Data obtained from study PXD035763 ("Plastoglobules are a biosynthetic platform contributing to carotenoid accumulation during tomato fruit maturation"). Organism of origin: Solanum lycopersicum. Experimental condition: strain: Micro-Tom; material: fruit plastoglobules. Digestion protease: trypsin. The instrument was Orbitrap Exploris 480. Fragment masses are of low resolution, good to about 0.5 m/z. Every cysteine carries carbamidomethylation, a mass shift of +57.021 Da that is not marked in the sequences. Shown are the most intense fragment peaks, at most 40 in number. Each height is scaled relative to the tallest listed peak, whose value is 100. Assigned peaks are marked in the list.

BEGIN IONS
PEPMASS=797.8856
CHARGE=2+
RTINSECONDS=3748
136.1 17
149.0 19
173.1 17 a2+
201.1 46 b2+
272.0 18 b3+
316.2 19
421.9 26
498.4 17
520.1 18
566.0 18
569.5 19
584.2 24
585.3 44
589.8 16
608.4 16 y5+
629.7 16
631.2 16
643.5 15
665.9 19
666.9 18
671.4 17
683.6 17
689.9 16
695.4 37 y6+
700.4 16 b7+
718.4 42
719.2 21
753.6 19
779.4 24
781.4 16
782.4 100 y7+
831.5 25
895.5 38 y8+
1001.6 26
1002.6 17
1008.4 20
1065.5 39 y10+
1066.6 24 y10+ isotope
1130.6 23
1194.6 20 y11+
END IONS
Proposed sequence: EAAEEGLISSSQM[+15.9949]VK (prob. 99%)
Modifications: oxidation on M13; Chemical formula: C65H111N17O27S; Precursor mass error: +0.7 ppm; Order not fixed by the main ion series: E1-A2, G6-L7, S11-K15